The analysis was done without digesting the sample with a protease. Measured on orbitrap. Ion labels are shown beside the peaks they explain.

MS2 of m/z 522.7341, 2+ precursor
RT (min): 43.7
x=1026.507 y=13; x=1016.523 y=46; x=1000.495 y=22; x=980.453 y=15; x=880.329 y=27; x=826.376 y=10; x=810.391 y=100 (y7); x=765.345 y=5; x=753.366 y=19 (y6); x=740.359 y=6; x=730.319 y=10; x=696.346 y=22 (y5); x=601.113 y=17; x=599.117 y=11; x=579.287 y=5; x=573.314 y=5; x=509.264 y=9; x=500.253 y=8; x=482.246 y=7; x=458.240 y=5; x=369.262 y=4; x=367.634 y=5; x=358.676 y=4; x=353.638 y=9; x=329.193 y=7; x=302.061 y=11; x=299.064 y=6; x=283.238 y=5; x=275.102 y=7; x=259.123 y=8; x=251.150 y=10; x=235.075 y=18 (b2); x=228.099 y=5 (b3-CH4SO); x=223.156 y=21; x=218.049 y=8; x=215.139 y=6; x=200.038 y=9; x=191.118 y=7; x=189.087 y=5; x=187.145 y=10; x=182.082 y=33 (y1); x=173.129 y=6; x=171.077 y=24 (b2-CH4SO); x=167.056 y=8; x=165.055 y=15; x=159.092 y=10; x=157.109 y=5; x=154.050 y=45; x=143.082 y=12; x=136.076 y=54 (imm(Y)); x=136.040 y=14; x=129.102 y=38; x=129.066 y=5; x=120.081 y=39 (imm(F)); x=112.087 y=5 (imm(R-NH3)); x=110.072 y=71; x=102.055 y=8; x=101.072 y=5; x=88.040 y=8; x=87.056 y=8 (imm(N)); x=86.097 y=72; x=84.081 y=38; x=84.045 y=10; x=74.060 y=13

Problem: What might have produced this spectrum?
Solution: {"SM[+15.9949]GGPNRFY": "99%"}

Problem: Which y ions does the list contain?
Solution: y1, y5, y6 and y7.

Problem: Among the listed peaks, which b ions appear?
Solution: b2.

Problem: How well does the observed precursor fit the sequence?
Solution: Error +4.0 ppm vs. calculated m/z 522.7320.

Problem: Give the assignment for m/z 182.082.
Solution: Ion y1 is the peak at m/z 182.082: the last residue (Y), charge 1+.